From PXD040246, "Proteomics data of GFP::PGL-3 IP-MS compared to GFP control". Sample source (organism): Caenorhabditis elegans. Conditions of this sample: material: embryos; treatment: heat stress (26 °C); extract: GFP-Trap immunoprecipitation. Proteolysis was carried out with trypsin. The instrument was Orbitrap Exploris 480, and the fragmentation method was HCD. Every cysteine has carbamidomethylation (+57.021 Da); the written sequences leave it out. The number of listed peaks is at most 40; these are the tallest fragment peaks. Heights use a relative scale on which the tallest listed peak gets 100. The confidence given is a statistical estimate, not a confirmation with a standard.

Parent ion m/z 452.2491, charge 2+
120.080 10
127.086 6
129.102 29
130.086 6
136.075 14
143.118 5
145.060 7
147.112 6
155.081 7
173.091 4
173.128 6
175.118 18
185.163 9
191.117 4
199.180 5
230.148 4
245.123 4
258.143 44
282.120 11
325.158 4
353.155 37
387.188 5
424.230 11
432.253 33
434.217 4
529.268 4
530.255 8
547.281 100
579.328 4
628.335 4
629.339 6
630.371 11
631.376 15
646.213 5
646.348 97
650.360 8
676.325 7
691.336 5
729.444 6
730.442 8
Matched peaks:
175.118,y1
432.253,y4
547.281,y5
646.348,y6
145.060,b2
258.143,b3
245.123,y2-NH3
530.255,y5-NH3
628.335,y6-H2O
230.148,a3
Best candidate: SGIVN(+0.98)GISR
Certainty: firm
Other contenders: none
Elemental formula: C37H66N12O14
Mass error: +1.7 ppm
From protein: LiPocalin-Related protein (lpr-5, Q23163)
Position in protein: 532-540
Taxon: Caenorhabditis elegans